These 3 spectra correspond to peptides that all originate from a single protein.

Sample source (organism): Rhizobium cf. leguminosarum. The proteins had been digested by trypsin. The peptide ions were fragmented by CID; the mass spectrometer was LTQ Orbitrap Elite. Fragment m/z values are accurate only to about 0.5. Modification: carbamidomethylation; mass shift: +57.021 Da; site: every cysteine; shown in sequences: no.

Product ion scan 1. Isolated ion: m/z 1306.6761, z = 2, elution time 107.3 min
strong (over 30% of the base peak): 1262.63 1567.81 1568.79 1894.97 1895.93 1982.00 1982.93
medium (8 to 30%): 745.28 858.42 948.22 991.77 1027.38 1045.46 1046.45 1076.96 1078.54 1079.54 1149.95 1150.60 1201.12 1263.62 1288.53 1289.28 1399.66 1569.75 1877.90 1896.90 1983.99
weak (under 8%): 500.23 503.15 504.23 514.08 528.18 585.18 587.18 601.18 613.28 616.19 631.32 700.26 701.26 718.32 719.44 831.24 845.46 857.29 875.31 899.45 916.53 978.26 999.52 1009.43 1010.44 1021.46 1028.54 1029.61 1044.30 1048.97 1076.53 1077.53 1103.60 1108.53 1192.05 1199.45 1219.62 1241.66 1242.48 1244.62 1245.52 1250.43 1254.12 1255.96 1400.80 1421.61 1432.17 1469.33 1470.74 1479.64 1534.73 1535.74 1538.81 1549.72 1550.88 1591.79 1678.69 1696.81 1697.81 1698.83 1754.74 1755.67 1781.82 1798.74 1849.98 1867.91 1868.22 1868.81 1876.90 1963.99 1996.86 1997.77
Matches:
1) LVTFGISPTEPATGYGYIEIGDALK (confidence 99%)
Peak labels:
b5-18	500.23
y5	503.15
b6-18	613.28
y6	616.19
b6	631.32
b7	718.32
b7 13C	719.44
y7	745.28
y8	858.42
b9	916.53
y18^2+	948.22
y19^2+	991.77
y9	1021.46
b10-18	1027.38
b10	1045.46
b10 13C	1046.45
y21^2+	1076.96
y10	1078.54
y10 13C	1079.54
y22^2+	1149.95
y11	1241.66
y11 13C	1242.48
y13	1399.66
y13 13C	1400.80
y14	1470.74
b15	1534.73
y15-18	1549.72
y15	1567.81
y15 13C	1568.79
b16	1591.79
y16	1696.81
y16 13C	1697.81
b17	1754.74
b18-18	1849.98
b18	1867.91
y18-18	1876.90
y18-17	1877.90
y18	1894.97
y18 13C	1895.93
y19-18	1963.99
y19	1982.00
y19 13C	1982.93
b19	1996.86
b19 13C	1997.77

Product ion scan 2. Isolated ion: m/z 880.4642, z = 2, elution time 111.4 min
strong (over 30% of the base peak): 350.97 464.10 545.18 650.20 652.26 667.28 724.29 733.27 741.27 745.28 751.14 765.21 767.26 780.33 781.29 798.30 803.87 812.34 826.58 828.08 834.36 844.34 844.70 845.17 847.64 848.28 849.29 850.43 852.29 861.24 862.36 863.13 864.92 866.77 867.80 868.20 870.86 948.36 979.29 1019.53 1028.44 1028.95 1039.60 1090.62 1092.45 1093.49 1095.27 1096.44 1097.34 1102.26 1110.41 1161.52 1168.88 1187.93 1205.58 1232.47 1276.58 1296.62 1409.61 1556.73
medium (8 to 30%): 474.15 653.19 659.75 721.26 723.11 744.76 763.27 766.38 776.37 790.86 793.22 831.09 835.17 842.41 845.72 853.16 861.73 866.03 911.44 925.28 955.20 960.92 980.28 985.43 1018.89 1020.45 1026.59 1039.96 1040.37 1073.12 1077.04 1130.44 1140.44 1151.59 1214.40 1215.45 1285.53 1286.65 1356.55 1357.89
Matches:
1) NTAAAVAAAANLAGELFGK (confidence 90%)
Peak labels:
y3	350.97
y4	464.10
y6	650.20
b8-18	652.26
y7	721.26
b9	741.27
b10	812.34
y8	834.36
y9	948.36
y10	1019.53
y10 13C	1020.45
y11	1090.62
b13-18	1092.45
b13-18 13C	1093.49
b13	1110.41
y12	1161.52
y13	1232.47
b15	1296.62
b16	1409.61
b17	1556.73

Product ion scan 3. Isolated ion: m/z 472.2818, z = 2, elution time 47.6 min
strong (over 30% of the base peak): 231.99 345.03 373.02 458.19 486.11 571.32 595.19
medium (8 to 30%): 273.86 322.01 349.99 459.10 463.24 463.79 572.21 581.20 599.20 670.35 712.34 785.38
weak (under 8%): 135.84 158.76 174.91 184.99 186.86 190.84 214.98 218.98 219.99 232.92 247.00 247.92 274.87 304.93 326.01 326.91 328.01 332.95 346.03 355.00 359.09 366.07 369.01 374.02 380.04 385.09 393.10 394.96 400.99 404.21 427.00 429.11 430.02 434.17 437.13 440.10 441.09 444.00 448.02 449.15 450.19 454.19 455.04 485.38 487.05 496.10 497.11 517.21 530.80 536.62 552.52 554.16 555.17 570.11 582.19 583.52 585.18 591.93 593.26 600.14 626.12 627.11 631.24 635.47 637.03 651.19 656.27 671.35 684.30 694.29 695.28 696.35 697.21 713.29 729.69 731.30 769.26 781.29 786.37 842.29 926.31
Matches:
1) TGDVILIGR (confidence 99%)
Peak labels:
y1	174.91
y2	231.99
b3	273.86
y3	345.03
b4-18	355.00
b4	373.02
b4 13C	374.02
y7^2+	393.10
y4	458.19
y4 13C	459.10
precursor-18^2+	463.24
b5	486.11
b5 13C	487.05
y5-17	554.16
y5-17 13C	555.17
y5	571.32
y5 13C	572.21
b6-18	581.20
b6-18 13C	582.19
b6	599.20
b6 13C	600.14
y6	670.35
y6 13C	671.35
a7	684.30
b7-18	694.29
b7	712.34
b7 13C	713.29
b8	769.26
y7	785.38
y7 13C	786.37

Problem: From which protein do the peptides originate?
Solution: mannose-1-phosphate guanylyltransferase (HLI17_26455, A0A7Y2R9R7, Rhizobium laguerreae).

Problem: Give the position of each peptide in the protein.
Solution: TGDVILIGR (39-47), NTAAAVAAAANLAGELFGK (578-596), LVTFGISPTEPATGYGYIEIGDALK (631-655).

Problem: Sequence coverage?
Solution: Residue count: 53 covered of 963 total (6%).